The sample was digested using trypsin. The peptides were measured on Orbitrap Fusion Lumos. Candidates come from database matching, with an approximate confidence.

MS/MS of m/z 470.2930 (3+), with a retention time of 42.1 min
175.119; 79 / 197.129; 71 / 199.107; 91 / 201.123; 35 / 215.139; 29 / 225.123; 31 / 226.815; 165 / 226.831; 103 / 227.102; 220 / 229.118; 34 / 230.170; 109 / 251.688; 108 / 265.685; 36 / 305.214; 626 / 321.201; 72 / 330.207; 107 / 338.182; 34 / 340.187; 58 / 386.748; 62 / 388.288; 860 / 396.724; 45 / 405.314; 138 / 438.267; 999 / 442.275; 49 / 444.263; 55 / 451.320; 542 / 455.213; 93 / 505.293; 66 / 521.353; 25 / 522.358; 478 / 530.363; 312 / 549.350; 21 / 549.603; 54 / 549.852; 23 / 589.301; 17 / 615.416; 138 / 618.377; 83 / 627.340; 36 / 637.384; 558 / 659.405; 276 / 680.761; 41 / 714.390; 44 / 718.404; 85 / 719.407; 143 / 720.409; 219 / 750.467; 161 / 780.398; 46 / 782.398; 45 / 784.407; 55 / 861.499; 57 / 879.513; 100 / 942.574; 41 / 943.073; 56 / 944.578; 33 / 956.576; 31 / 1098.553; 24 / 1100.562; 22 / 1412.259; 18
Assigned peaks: 451.320 -> y1 +K[+304.2071], 522.358 -> y2 +A, 637.384 -> y3 +D, 750.467 -> y4 +L, 879.513 -> y5 +E, 530.363 -> b2 +K[+304.2071]P, 265.685 -> b2++, 659.405 -> b3 +E, 330.207 -> b3++, 386.748 -> b4++ +L, 444.263 -> b5++ +D, 861.499 -> y5-H2O, 321.201 -> b3-H2O++, 405.314 -> a1, 340.187 -> internal PEL, 455.213 -> internal PELD, 305.214 -> cleaved tag
Ranked matches: {"K[+304.2071]PELDAK[+304.2071]": "likely, 75%"}